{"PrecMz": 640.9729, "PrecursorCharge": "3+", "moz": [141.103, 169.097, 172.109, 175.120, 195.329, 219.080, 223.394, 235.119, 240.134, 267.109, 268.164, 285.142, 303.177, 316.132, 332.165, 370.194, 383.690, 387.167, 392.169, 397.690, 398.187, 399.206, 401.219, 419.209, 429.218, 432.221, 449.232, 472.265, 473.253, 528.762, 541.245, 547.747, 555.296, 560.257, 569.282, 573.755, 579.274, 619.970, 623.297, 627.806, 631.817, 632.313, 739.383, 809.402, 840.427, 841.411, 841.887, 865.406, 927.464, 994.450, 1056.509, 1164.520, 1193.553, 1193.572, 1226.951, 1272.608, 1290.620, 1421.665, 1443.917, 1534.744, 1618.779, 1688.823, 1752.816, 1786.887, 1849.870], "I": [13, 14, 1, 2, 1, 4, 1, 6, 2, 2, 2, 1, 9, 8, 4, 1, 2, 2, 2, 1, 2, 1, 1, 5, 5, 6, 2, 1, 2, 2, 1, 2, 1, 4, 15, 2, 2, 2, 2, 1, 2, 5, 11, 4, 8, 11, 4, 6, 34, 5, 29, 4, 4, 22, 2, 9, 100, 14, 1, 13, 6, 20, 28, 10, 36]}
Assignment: APAM[Oxidation]LMPHESTVAHEQR
Estimated probability: 0.99
Formula: C80H129N25O26S2
Calculated mass: 1919.8982 Da
Explained intensity: 84%
Backbone bonds with an ion: 15 of 16
Residues whose order the peaks leave open: V12-A13
Fragment ions: 1290.620 y(11), 1849.870 y(16), 927.464 y(8), 1056.509 y(9), 1752.816 y(15), 1193.572 y(10), 1688.823 y(15)-CH4SO, 569.282 y(4), 1421.665 y(12), 169.097 b(2), 141.103 a(2), 1534.744 y(13), 739.383 y(6), 1272.608 y(11)-H2O, 303.177 y(2), 316.132 internal-PAM[Oxidation], 840.427 y(7), 235.119 internal-PH, 865.406 b(8), 432.221 y(3), 994.450 b(9), 429.218 internal-PAM[Oxidation]L, 219.080 internal-AM[Oxidation], 332.165 internal-AM[Oxidation]L, 560.257 internal-PAM[Oxidation]LM, 1164.520 b(11)-H2O, 240.134 b(3), 175.120 y(1), 623.297 y(5)-NH3, 387.167 b(4), 267.109 internal-HE, 528.762 y(9) 2+, 392.169 internal-M[Oxidation]LM, 541.245 b(10) 2+, 285.142 y(4) 2+, 370.194 y(6) 2+

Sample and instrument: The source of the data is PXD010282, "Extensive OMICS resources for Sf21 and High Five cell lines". The study covers Spodoptera frugiperda and Trichoplusia ni. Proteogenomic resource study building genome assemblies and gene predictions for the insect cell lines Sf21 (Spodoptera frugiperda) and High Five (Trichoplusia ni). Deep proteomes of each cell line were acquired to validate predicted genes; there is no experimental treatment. The proteins were cleaved with trypsin. Fragment peaks have been charge-reduced to 1+ wherever their charge could be determined.